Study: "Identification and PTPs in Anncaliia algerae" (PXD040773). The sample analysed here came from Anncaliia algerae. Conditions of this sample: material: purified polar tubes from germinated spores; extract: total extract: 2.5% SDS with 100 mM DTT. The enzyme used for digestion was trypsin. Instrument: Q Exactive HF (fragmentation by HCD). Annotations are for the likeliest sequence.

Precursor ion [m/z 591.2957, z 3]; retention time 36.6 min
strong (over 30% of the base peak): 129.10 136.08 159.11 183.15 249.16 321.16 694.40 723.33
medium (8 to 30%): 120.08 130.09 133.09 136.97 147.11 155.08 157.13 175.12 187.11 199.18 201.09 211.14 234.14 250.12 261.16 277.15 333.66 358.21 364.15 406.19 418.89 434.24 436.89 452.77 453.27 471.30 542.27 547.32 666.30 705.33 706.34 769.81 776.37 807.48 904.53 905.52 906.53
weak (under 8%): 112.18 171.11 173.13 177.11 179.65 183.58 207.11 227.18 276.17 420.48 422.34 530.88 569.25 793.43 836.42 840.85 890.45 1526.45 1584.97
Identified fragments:
- 129.10: y1-H2O
- 130.09: y1-NH3
- 136.08: Imm-Y
- 147.11: y1
- 159.11: a2
- 187.11: b2
- 333.66: y6 2+
- 364.15: int. AEY
- 406.19: y4
- 569.25: y5
- 666.30: y6
- 723.33: y7
- 836.42: y8
Hits:
1. SVAEYLATTLGPYGSDK (high)
Measured neutral mass: 1770.865 Da; Order not fixed by the main ion series: S1-V2, A3-T9, G14-D16